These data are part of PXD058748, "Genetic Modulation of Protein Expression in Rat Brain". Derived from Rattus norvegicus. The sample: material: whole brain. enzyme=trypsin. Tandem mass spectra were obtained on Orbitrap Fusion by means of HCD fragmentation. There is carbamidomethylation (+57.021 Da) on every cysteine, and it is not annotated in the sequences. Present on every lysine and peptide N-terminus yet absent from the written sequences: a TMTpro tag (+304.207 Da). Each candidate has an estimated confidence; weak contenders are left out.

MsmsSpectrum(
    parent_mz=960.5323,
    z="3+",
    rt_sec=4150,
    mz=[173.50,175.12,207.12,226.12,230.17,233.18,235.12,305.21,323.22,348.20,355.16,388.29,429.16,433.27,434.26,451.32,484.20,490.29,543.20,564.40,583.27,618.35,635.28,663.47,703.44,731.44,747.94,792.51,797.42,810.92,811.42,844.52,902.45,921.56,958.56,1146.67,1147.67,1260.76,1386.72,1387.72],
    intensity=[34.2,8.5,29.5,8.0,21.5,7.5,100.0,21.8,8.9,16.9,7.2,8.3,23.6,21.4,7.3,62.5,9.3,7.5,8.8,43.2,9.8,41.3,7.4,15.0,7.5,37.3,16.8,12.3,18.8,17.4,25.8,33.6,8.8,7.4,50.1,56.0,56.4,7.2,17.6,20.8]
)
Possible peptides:
1. QGQIINPSEDPHLPQEEVLK | secure
Modifications: only the fixed ones
Elemental formula: C115[13C]14H209N29[15N]4O40
Theoretical neutral mass: 2878.5686 Da
Error: +2.3 ppm
Matched intensity: 82%
Cleavages seen: 14 of 19
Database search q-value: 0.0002
Protein: 2-oxoisovalerate dehydrogenase subunit alpha, mitochondrial (Bckdha, P11960)
Position in protein: 81-100
Stretches of unproven order: P7-D10, P11-H12, P14-Q15
Labelled peaks:
- 451.32: y1
- 564.40: y2
- 663.47: y3
- 792.51: y4
- 921.56: y5
- 1146.67: y7
- 433.27: b1
- 490.29: b2
- 618.35: b3
- 731.44: b4
- 844.52: b5
- 958.56: b6
- 1386.72: b10
- 810.92: b12++
- 703.44: a4
- 207.12: internal PH-CO
- 226.12: internal PQ
- 235.12: internal PH
- 348.20: internal PHL
- 355.16: internal PQE
- 429.16: internal PSED
- 484.20: internal PQEE
- 583.27: internal PQEEV
- 305.21: whole tag
- 811.42: b12++ iso1
- 1147.67: y7 iso1
- 1387.72: b10 iso1